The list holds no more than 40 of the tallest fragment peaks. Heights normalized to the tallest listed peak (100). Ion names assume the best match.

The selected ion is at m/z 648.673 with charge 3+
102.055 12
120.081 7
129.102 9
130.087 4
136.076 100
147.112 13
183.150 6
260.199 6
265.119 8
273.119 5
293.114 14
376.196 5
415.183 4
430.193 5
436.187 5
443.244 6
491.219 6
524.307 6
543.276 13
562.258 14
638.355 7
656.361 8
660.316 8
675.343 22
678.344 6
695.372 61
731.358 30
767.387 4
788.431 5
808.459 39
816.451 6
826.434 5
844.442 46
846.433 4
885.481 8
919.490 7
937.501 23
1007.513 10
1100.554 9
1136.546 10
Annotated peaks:
147.112,y1
260.199,y2
524.307,y4
638.355,y5
695.372,y6
808.459,y7
937.501,y8
1100.554,y9
660.316,b6
731.358,b7
844.442,b8
1007.513,b9
1136.546,b10
129.102,y1-18
130.087,y1-17
678.344,y6-17
919.490,y8-18
826.434,b8-18
816.451,a8
265.119,int(TY)
273.119,int(GNT)
293.114,int(YE)
415.183,int(DDAL)
430.193,int(KDDA)
436.187,int(GNTY)
102.055,imm(E)
136.076,imm(Y)
Suggested sequence: STLKDDALYELGNTYIK, 0.99
Share of listed intensity explained: 81%
Cleavages seen: 10 of 16
Taxon: Cellulophaga lytica
Precursor neutral mass: 1942.997 Da
Residues the ladder does not order: S1-D6, T14-Y15

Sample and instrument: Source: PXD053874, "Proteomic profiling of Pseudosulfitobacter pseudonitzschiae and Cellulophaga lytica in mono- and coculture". The study's record names Cellulophaga lytica and Pseudosulfitobacter pseudonitzschiae. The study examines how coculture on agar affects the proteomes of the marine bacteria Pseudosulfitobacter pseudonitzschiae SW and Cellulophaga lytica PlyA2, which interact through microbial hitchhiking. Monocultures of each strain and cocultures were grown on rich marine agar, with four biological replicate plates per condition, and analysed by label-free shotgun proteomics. The sample: material: cells from agar colonies; medium: RMAR agar (1.2% agar). The proteins underwent trypsin digestion. Recorded with HCD fragmentation (instrument: Orbitrap Exploris 480).